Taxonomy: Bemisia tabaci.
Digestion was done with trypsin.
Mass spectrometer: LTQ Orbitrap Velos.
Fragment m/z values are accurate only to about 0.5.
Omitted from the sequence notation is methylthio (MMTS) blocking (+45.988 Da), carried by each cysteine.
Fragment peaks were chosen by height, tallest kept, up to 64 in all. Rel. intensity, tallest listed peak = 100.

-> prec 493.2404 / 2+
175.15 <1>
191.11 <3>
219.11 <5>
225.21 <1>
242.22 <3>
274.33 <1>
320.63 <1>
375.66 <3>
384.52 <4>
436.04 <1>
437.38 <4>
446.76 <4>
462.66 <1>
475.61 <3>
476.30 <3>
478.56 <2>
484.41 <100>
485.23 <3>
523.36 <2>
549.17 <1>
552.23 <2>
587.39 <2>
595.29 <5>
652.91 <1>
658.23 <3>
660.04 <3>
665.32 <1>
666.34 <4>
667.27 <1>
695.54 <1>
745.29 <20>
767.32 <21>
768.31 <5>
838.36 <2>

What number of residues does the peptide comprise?
Its length is 8 residues.

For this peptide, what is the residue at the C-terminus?
Arginine, R.

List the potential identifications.
FATNDYVR (confident)

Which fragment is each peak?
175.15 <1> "none"
191.11 <3> "a2"
219.11 <5> "b2"
225.21 <1> "none"
242.22 <3> "none"
274.33 <1> "none"
320.63 <1> "none"
375.66 <3> "none"
384.52 <4> "none"
436.04 <1> "none"
437.38 <4> "y3"
446.76 <4> "none"
462.66 <1> "none"
475.61 <3> "none"
476.30 <3> "none"
478.56 <2> "none"
484.41 <100> "precursor-18^2"
485.23 <3> "none"
523.36 <2> "none"
549.17 <1> "b5"
552.23 <2> "y4"
587.39 <2> "none"
595.29 <5> "none"
652.91 <1> "none"
658.23 <3> "none"
660.04 <3> "none"
665.32 <1> "none"
666.34 <4> "y5"
667.27 <1> "y5+i"
695.54 <1> "none"
745.29 <20> "none"
767.32 <21> "y6"
768.31 <5> "y6+i"
838.36 <2> "none"

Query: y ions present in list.
y3, y4, y5 and y6.

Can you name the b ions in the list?
b2 and b5.